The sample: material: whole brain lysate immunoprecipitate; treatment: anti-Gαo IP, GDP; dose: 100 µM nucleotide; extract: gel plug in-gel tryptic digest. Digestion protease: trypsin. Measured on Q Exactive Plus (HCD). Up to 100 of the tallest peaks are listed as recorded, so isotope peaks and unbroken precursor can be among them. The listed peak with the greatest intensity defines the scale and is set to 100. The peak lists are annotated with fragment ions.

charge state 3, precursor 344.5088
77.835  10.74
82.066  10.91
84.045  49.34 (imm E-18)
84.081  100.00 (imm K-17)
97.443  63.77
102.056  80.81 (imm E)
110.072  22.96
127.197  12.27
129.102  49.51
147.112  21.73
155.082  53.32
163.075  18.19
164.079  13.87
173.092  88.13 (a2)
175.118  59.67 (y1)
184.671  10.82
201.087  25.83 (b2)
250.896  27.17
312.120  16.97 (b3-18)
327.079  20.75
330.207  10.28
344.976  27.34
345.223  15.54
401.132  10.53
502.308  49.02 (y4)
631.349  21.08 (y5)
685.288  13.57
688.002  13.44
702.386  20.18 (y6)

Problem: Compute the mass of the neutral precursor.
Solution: 1030.505 Da, i.e. (m/z − 1.00728) × 3.

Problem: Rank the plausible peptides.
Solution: AEEAEAQKR, confident, 99%